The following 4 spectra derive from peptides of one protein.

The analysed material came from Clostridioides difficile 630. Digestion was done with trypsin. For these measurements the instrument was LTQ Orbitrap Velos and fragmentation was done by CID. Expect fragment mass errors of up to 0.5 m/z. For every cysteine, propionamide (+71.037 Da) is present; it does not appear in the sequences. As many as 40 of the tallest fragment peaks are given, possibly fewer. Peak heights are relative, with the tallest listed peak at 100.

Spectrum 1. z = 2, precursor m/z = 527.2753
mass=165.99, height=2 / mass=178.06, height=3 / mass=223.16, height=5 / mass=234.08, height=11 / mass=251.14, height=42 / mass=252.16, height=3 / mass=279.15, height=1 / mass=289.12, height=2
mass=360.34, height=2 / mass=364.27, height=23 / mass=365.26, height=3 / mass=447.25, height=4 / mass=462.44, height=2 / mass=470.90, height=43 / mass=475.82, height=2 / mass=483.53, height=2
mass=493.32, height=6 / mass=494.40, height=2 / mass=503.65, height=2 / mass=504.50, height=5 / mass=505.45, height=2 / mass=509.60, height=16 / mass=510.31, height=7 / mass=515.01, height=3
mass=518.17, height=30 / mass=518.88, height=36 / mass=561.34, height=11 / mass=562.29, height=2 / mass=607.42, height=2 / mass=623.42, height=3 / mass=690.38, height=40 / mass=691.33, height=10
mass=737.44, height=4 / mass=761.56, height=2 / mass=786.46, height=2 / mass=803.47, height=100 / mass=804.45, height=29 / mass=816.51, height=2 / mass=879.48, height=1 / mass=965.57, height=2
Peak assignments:
  447.25 y4
  561.34 y5
  690.38 y6
  803.47 y7
  470.90 y8 2+
  251.14 b2
  364.27 b3
  493.32 b4
  607.42 b5
  879.48 b8
  234.08 b2-NH3
  223.16 a2
  737.44 a7
  518.17 prec-H2O 2+
  365.26 b3 isotope
  494.40 b4 isotope
  562.29 y5 isotope
  691.33 y6 isotope
  804.45 y7 isotope
Call: LHIENSANR
Reliability: confident
Not ruled out: nothing close

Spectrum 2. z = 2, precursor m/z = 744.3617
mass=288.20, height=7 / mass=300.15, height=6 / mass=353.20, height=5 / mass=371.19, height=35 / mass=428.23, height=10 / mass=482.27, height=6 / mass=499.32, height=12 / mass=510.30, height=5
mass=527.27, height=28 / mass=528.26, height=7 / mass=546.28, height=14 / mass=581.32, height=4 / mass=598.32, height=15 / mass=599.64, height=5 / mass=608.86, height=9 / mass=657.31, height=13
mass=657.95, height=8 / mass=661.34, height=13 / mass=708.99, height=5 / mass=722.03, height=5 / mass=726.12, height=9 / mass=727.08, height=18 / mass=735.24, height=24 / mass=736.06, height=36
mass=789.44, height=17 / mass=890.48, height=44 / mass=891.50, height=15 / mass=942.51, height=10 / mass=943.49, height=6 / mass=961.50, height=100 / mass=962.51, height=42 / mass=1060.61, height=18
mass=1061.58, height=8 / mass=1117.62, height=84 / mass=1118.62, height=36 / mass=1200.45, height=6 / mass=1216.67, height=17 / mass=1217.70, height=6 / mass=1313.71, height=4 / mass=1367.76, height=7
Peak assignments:
  288.20 y2
  546.28 y4
  661.34 y5
  789.44 y6
  890.48 y7
  961.50 y8
  1060.61 y9
  1117.62 y10
  1216.67 y11
  608.86 y11 2+
  657.31 y12 2+
  371.19 b3
  428.23 b4
  527.27 b5
  598.32 b6
  942.51 b9
  1200.45 b11
  353.20 b3-H2O
  510.30 b5-NH3
  581.32 b6-NH3
  499.32 a5
  735.24 prec-H2O 2+
  891.50 y7 isotope
  962.51 y8 isotope
  1061.58 y9 isotope
  1118.62 y10 isotope
  1217.70 y11 isotope
Call: CPVGVATQDEELR
Reliability: confident
Not ruled out: nothing close

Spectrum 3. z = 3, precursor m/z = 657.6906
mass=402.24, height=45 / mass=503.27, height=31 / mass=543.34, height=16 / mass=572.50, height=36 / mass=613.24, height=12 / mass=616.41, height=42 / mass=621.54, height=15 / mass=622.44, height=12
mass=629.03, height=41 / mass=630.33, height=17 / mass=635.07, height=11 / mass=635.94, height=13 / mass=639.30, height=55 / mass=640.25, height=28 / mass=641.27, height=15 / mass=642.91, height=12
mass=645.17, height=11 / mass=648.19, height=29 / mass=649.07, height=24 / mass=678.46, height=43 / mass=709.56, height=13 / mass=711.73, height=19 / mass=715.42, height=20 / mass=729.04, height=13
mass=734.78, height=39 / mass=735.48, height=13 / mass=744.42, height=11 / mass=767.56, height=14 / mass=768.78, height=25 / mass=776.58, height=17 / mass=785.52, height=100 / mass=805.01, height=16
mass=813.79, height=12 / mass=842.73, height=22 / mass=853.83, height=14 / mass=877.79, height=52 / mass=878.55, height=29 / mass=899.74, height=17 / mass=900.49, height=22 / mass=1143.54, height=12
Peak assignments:
  402.24 y4
  503.27 y5
  616.41 y6
  715.42 y7
  642.91 y12 2+
  630.33 b5
  1143.54 b10
  572.50 b10 2+
  629.03 b11 2+
  678.46 b12 2+
  734.78 b13 2+
  785.52 b14 2+
  813.79 b15 2+
  842.73 b16 2+
  776.58 b14-H2O 2+
  805.01 b15-H2O 2+
Call: YIDTHGLDIDLVITGGLR
Reliability: confident
Not ruled out: nothing close

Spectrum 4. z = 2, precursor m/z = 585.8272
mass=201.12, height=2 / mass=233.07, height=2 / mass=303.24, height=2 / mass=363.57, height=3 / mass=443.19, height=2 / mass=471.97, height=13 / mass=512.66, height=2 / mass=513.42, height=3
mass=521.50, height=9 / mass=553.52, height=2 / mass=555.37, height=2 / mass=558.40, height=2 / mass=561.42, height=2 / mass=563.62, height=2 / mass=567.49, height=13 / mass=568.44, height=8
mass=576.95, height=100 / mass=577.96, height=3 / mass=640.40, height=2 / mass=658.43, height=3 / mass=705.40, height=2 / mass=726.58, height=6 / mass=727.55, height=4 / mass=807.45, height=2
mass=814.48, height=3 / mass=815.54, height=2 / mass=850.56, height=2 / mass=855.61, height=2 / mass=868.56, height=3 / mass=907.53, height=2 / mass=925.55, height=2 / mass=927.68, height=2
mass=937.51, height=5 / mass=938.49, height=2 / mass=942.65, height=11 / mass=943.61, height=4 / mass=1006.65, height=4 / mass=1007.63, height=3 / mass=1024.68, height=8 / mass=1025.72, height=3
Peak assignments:
  513.42 y5
  726.58 y7
  942.65 y9
  471.97 y9 2+
  521.50 y10 2+
  658.43 b6
  868.56 b8
  925.55 b9
  640.40 b6-H2O
  850.56 b8-H2O
  907.53 b9-H2O
  1006.65 b10-H2O
  201.12 a2
  576.95 prec-H2O 2+
  943.61 y9 isotope
Call: EVSEGRPIGVK
Reliability: confident
Not ruled out: nothing close

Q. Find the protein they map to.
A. Oxidative stress glutamate synthase (CD630_08280, Q18A21).

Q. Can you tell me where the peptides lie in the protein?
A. EVSEGRPIGVK (288-298), YIDTHGLDIDLVITGGLR (353-370), CPVGVATQDEELR (409-421), LHIENSANR (424-432).

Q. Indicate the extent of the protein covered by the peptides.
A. 51 out of 480 residues (11%).